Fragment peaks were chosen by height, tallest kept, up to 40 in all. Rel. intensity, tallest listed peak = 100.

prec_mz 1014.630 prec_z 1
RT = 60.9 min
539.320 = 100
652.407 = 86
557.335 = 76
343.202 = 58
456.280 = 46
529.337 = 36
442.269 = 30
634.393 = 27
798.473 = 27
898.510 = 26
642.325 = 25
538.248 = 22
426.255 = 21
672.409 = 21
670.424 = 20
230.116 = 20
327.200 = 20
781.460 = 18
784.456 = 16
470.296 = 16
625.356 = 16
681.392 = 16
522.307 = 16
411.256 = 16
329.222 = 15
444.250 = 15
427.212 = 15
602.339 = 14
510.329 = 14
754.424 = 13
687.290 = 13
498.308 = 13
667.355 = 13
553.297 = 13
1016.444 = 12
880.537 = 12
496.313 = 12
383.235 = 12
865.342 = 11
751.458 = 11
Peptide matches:
  TQIITLQVV (firm, 99%)
Modifications: none
Chemical formula: C46H83N11O14
Backbone bonds with an ion: 6 of 8
Taxon: Homo sapiens
Neutral mass: 1013.623 Da
Order not fixed by the main ion series: T1-Q2
Matched peaks: b2 at 230.116, b3 at 343.202, internal TLQV at 442.269, b4 at 456.280, a5 at 529.337, b5-H2O at 539.320, b5 at 557.335, b6-H2O at 652.407, b6 at 670.424, b7-NH3 at 781.460, b7 at 798.473, b8-NH3 at 880.537

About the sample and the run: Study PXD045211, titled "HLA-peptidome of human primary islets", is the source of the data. The biological material was derived from Homo sapiens. The sample: material: pancreatic islets; clinical group: non-diabetic donor; treatment: none (untreated); extract: HLA class I-bound peptides (W6/32 immunoprecipitation). Protease digestion: not performed. Source instrument: timsTOF SCP.